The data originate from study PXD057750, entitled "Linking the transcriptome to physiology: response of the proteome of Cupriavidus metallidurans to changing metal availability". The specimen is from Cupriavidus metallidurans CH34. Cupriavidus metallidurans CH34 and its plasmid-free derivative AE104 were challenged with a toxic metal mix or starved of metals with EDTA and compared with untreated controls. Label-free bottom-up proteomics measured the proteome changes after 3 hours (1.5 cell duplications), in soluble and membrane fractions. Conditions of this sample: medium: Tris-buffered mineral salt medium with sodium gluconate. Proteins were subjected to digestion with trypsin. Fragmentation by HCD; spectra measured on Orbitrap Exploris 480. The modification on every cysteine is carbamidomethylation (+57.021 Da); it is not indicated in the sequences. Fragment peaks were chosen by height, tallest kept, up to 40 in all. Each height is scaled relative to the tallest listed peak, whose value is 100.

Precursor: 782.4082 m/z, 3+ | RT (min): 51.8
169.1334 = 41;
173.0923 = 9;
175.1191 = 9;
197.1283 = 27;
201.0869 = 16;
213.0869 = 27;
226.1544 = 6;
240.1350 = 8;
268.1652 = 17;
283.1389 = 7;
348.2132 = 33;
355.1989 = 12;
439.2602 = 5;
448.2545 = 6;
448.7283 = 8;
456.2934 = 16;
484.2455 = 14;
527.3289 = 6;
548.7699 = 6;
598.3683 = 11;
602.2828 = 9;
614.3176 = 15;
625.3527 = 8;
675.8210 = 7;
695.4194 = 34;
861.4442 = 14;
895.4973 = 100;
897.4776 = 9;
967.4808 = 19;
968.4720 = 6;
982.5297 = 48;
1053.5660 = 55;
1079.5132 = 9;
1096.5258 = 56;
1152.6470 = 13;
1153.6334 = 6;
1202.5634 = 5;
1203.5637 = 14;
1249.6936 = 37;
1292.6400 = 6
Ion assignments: 175.1191 y1 +R, 456.2934 y4 +PLA, 527.3289 y5 +A, 598.3683 y6 +A, 695.4194 y7 +P, 348.2132 y7(2+), 895.4973 y9 +P[Oxidation]S, 448.2545 y9(2+), 982.5297 y10 +S, 1053.5660 y11 +A, 1152.6470 y12 +V, 1249.6936 y13 +P, 625.3527 y13(2+), 226.1544 b2 +KP, 614.3176 b6, 448.7283 b9(2+) +PAN, 967.4808 b10 +A, 484.2455 b10(2+), 1096.5258 b11 +E, 548.7699 b11(2+), 1292.6400 b13 +PV, 439.2602 y4-17, 1079.5132 b11-17, 169.1334 PV-28 internal, 173.0923 AE-28 internal, 197.1283 PV internal, 201.0869 AE internal, 240.1350 PAA internal, 268.1652 PVA internal, 283.1389 PAN internal, 355.1989 PVAS internal
Interpretation: KPVSDSPANAEPVASP[Oxidation]SPAAPLAR 75%
Precursor neutral mass: 2344.203 Da